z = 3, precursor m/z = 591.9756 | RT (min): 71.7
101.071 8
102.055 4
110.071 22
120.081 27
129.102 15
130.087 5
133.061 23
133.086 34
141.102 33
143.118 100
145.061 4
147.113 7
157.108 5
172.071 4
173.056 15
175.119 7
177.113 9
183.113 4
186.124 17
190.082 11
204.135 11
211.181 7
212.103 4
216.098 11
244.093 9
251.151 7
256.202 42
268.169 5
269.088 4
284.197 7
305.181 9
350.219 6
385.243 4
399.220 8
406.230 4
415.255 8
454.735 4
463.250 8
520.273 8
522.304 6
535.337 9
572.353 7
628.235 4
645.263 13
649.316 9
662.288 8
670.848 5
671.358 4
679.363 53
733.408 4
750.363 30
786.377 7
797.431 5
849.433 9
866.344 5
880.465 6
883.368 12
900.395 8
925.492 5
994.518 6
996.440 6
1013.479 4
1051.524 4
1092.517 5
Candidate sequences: {"[Carbamidomethyl]-KVLHFDQVTENTTGK": "50%", "KVLH[Carbamidomethyl]FDQVTENTTGK": "35%"}
These differ only in where the modification sits.
Peak identities for the leading candidate: {"147.113": "y1 +K", "204.135": "y2 +G", "305.181": "y3 +T", "406.230": "y4 +T", "520.273": "y5 +N", "649.316": "y6 +E", "750.363": "y7 +T", "849.433": "y8 +V", "1092.517": "y10 +DQ", "186.124": "b1 +[Carbamidomethyl]-K", "535.337": "b4 +VLH", "268.169": "b4²⁺", "797.431": "b6 +FD", "399.220": "b6²⁺", "925.492": "b7 +Q", "463.250": "b7²⁺", "129.102": "y1-H2O", "130.087": "y1-NH3", "454.735": "b7-NH3²⁺", "350.219": "VLH internal", "101.071": "immonium Q", "102.055": "immonium E", "110.071": "immonium H", "120.081": "immonium F"}

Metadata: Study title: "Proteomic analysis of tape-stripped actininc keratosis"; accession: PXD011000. The sample was sourced from Homo sapiens. Experimental condition: material: skin stratum corneum (tape strip); clinical group: normal skin. Peptides were generated by digestion with trypsin. The spectra come from Q Exactive, and fragmentation was by HCD.